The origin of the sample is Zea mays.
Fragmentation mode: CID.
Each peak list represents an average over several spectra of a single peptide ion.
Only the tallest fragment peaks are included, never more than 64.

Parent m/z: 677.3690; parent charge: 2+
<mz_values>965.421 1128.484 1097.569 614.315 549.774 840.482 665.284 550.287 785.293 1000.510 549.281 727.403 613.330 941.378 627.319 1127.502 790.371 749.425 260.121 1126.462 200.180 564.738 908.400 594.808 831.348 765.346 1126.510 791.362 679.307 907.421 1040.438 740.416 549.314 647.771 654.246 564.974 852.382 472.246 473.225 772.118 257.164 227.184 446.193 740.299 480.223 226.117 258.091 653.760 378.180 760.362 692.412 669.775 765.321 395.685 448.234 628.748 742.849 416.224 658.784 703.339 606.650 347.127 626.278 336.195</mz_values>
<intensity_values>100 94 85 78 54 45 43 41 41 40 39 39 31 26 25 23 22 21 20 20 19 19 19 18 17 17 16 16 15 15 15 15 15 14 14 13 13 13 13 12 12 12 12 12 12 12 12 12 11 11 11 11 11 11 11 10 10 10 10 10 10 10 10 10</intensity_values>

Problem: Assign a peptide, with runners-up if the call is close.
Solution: GAKPC(+57.02)ILPENVR (prob. 99%)

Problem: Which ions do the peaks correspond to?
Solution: 257.164 (b_3); 336.195 (b_4-18); 549.281 (y_9^2+); 613.330 (y_10^2+); 614.315 (y_5); 627.319 (b_6); 727.403 (y_6); 740.416 (b_7); 840.482 (y_7); 1000.510 (y_8); 1097.569 (y_9)